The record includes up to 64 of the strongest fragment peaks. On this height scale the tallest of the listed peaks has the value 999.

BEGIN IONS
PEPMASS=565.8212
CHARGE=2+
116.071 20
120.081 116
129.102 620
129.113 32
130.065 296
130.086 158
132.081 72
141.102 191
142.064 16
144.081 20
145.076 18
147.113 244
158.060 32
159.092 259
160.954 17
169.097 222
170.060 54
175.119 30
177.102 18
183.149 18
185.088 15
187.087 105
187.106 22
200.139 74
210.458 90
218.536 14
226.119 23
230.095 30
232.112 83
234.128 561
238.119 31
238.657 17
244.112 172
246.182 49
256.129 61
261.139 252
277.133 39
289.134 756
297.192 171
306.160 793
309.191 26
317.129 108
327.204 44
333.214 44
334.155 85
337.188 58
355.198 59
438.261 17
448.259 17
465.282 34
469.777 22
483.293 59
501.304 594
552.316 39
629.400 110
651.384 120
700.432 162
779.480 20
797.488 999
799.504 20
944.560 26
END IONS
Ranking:
- WFPAKPASVK	secure
PTMs: none | Calculated monoisotopic mass: 1129.6284 Da | Precursor error: -0.5 ppm | Explained intensity: 62% | Bond coverage: 8 of 9 | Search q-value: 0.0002 | Protein match: DNA-binding protein (H16_B1248, Q0K1T6) | Precursor neutral mass: 1129.628 Da
Annotated peaks: 120.081 is imm(F); 129.102 is y1-H2O; 130.086 is y1-NH3; 141.102 is internal-PA-CO; 147.113 is y1; 159.092 is imm(W); 169.097 is internal-PA; 187.106 is internal-SV; 200.139 is internal-AK; 238.119 is internal-PAS-H2O; 246.182 is y2; 256.129 is internal-PAS; 297.192 is internal-PAK; 306.160 is a2; 333.214 is y3; 334.155 is b2; 355.198 is b6-H2O(2+); 465.282 is internal-PAKPA; 483.293 is y5-H2O; 501.304 is y5; 552.316 is internal-PAKPAS; 629.400 is y6; 700.432 is y7; 779.480 is y8-H2O; 797.488 is y8; 944.560 is y9

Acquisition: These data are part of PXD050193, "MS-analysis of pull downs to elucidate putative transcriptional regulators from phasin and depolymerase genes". Species of origin: Cupriavidus necator H16. The sample: strain: Re2058/pCB113 (derived from H16); material: promoter pull-down eluate from crude protein extract; medium: mineral salts medium with canola oil and urea; treatment: promoter DNA pull-down. Enzyme used for proteolysis: trypsin. Run on Q Exactive HF. Fragment m/z values are singly charged equivalents where a charge could be assigned, and as recorded otherwise.